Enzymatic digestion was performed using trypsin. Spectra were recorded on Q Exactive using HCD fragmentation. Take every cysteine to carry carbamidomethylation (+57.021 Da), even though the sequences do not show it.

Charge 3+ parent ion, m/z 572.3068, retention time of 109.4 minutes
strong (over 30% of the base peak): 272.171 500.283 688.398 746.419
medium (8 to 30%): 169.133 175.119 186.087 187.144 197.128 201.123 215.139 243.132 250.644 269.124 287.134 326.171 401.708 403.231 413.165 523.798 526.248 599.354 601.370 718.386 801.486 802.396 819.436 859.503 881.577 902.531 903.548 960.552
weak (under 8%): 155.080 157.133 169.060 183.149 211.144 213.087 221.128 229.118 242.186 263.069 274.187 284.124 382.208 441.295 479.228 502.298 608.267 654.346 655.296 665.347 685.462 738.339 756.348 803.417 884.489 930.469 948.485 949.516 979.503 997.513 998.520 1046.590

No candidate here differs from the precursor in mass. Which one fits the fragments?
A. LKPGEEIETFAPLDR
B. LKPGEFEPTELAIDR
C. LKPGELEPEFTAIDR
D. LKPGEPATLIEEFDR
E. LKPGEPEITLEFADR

A = LKPGEEIETFAPLDR.

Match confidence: 0.99
What each peak is:
- y1, 175.119
- b2, 242.186
- y4^2+, 250.644
- internal-PGE, 284.124
- internal-PLD, 326.171
- y7-NH3^2+, 401.708
- y3, 403.231
- internal-PGEE, 413.165
- y4, 500.283
- internal-PGEEI, 526.248
- b6, 654.346
- internal-PGEEIE, 655.296
- y6, 718.386
- y7, 819.436
- y8-H2O, 930.469
- y8, 948.485
- b9-H2O, 979.503
- b9, 997.513
- b9 isotope, 998.520